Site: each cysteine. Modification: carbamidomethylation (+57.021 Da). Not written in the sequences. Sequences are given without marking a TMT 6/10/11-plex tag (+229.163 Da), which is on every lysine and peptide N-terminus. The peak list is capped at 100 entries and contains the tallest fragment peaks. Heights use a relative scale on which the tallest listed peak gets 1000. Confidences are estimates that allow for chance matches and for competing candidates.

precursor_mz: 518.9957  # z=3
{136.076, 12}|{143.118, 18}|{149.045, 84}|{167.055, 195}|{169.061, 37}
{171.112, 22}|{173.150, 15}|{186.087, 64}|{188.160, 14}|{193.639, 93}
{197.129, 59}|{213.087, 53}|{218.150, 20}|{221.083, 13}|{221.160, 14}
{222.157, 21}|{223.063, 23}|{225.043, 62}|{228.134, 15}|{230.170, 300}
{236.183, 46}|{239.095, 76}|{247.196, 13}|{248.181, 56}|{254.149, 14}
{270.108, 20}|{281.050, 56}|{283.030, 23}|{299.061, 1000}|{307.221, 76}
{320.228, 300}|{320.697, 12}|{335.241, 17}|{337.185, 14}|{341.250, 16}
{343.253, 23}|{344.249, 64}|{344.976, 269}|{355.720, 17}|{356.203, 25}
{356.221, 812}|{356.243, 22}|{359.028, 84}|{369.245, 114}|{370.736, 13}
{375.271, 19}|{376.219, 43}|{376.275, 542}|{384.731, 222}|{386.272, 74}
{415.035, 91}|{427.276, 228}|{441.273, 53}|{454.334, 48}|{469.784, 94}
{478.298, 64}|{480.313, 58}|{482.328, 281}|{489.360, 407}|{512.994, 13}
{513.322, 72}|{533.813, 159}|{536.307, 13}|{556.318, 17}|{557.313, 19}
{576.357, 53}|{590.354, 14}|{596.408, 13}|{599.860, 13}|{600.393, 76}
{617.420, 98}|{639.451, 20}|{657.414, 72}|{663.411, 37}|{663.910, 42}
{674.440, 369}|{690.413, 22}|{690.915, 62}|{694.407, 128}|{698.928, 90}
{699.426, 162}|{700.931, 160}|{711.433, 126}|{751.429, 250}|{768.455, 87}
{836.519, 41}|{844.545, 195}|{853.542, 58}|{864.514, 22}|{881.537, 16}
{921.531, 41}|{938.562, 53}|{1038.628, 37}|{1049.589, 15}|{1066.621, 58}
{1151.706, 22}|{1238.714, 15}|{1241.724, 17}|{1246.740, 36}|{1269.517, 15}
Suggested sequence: RLPDGIGQLK (very high)
Calculated monoisotopic mass: 1553.9659 Da | Intensity explained: 55% | Cleavages seen: 8 of 9 | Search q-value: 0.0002 | Protein's organism: Homo sapiens | Precursor neutral mass: 1553.965 Da | Stretches of unproven order: L2-P3
Peak identities: 143.12 -> GI-CO internal, 171.11 -> GI internal, 186.09 -> GQ internal, 193.64 -> b1²⁺, 213.09 -> PD internal, 228.13 -> GIG internal, 230.17 -> cleaved tag, 270.11 -> PDG internal, 356.22 -> b4²⁺, 376.22 -> b5-NH3²⁺, 376.28 -> y1, 384.73 -> b5²⁺, 386.27 -> b1, 441.27 -> b6²⁺, 469.78 -> b7²⁺, 482.33 -> b2-NH3, 489.36 -> y2, 512.99 -> precursor-H2O³⁺, 513.32 -> precursor-NH3³⁺, 533.81 -> b8²⁺, 576.36 -> y9-H2O²⁺, 590.35 -> b9²⁺, 596.41 -> b3, 600.39 -> y3-NH3, 617.42 -> y3, 657.41 -> y4-NH3, 674.44 -> y4, 694.41 -> b4-NH3, 711.43 -> b4, 751.43 -> b5-NH3, 768.46 -> b5, 844.55 -> y6, 853.54 -> a6, 864.51 -> b6-NH3, 881.54 -> b6, 921.53 -> b7-NH3, 938.56 -> b7, 1038.63 -> a8, 1049.59 -> b8-NH3, 1066.62 -> b8, 1151.71 -> y9-H2O

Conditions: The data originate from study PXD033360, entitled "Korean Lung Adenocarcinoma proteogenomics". Sampled organism(s): Homo sapiens. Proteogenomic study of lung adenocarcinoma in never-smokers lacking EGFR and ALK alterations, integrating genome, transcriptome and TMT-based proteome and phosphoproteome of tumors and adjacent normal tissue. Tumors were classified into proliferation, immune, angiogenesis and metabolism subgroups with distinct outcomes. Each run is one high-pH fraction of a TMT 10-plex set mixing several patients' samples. Sample conditions: material: lung tissue; clinical group: never-smoker lung adenocarcinoma without EGFR or ALK alteration; extract: tryptic peptides, high-pH reversed-phase fraction, global proteome; fraction: 16. Proteins were subjected to digestion with trypsin. Run on Q Exactive, fragmented with HCD.